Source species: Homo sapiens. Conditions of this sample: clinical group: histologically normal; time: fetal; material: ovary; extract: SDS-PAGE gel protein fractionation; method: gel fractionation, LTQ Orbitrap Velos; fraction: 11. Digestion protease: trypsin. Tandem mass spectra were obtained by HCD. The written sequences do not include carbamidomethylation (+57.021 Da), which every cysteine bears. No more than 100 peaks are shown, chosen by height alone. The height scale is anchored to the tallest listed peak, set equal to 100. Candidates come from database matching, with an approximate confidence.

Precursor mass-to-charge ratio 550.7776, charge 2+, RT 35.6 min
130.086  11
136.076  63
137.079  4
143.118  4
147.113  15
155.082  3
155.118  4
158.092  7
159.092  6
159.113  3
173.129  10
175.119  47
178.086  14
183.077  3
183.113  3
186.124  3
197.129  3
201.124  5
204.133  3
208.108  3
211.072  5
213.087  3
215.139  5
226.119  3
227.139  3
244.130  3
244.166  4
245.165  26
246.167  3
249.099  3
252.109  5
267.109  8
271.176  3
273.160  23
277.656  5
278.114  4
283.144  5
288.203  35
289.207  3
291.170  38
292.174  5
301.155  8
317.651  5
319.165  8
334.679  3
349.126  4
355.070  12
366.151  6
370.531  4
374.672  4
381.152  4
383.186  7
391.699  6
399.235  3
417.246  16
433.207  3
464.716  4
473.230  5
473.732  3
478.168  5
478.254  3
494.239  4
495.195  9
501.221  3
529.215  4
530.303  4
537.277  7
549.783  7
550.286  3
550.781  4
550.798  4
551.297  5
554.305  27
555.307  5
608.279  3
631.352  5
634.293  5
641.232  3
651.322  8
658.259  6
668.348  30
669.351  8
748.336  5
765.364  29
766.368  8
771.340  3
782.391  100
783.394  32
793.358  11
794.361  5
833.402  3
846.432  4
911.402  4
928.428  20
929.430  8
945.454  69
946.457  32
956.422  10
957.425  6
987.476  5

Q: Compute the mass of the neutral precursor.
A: 1099.541 Da; that is (m/z − 1.00728) times 2.

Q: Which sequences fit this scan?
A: (+42.01)-LYNNHEIR - 99%

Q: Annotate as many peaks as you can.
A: y1 +R 175.119; y2 +I 288.203; y3 +E 417.246; y4 +H 554.305; y4++ 277.656; y5 +N 668.348; y5++ 334.679; y6 +N 782.391; y6++ 391.699; y7 +Y 945.454; y7++ 473.230; b2 +(+42.01)-LY 319.165; b3 +N 433.207; y1-NH3 158.092; y2-NH3 271.176; y3-H2O 399.235; y4-NH3 537.277; y5-NH3 651.322; y6-NH3 765.364; y6-NH3++ 383.186; y7-NH3 928.428; y7-NH3++ 464.716; b2-H2O 301.155; a2 291.170; precursor++ 550.781; internal-HE-H2O 249.099; internal-NH 252.109; internal-HE 267.109; internal-YN 278.114; internal-NNH 366.151; internal-NHE 381.152; internal-NHEI 494.239; internal-NNHE 495.195; internal-YNNH 529.215; immonium Y 136.076; immonium Y M+1 137.079; y2 M+1 289.207; a2 M+1 292.174; y7++ M+1 473.732; y4 M+1 555.307; y5 M+1 669.351; y6-NH3 M+1 766.368; y6 M+1 783.394; y7-NH3 M+1 929.430; y7 M+1 946.457